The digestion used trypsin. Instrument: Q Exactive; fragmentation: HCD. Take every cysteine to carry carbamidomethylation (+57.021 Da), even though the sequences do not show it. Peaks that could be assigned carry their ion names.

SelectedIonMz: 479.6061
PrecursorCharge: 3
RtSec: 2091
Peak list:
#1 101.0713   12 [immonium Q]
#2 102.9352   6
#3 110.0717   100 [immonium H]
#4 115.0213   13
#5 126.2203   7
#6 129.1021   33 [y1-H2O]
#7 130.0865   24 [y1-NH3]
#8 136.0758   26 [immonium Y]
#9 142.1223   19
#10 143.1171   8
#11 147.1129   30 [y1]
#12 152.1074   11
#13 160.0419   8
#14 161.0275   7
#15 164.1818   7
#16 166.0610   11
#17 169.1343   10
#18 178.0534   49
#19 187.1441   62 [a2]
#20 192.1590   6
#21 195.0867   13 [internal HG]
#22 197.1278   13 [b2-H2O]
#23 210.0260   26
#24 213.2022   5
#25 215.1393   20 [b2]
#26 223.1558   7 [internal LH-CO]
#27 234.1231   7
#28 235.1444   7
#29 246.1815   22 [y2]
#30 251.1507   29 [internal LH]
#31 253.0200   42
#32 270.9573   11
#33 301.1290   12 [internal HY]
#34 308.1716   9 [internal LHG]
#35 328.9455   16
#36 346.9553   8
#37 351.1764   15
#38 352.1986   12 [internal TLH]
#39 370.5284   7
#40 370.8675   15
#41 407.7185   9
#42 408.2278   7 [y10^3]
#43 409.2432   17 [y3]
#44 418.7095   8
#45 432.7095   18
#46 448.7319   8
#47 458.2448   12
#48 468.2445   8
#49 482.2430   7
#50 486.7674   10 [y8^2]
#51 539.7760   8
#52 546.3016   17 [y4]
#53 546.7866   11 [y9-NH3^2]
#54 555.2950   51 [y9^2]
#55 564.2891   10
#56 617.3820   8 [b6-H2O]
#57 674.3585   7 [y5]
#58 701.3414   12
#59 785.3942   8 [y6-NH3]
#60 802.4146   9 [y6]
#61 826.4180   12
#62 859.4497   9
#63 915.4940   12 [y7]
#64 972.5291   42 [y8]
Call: LTLHGLQQHYVK
Estimated probability: 99%
Modifications: none; Chemical formula: C66H105N19O17; Precursor mass error: +2.0 ppm; Share of listed intensity explained: 59%; Backbone bonds with an ion: 10 of 11; Observed mass: 1435.796 Da; Order taken from the database: L1-T2